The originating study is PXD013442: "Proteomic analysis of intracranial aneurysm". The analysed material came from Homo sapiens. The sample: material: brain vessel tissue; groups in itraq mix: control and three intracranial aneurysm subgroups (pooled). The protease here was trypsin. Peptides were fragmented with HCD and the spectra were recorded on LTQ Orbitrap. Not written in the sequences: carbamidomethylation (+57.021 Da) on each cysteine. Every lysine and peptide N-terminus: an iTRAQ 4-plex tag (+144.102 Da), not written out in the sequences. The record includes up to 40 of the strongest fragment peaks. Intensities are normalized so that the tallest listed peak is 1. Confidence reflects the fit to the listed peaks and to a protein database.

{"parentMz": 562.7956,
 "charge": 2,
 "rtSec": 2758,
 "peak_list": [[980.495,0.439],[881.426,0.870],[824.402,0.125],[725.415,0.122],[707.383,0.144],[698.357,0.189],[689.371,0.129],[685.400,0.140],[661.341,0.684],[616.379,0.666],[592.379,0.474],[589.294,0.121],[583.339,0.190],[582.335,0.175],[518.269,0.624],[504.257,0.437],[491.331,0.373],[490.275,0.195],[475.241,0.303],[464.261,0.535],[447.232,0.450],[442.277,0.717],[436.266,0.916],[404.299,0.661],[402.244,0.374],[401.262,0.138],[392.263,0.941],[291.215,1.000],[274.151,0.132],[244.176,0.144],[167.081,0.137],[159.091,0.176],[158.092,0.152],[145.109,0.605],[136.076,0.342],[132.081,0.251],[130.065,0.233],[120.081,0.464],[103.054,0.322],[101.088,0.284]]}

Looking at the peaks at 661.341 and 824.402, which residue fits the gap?
The step is 163.061; tyrosine (Y) has residue mass 163.063 and matches it.

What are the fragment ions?
y4 = 475.241, y6 = 661.341, y7 = 824.402, y8 = 881.426, b1 = 244.176, b3 = 464.261, b6 = 707.383, y1-17 = 158.092, b6-18 = 689.371, a3 = 436.266, immonium Y = 136.076, immonium W = 159.091, intact tag = 145.109

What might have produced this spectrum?
VGYVSGWGR - 0.90

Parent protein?
Haptoglobin (HP, P00738), residues 278 to 286.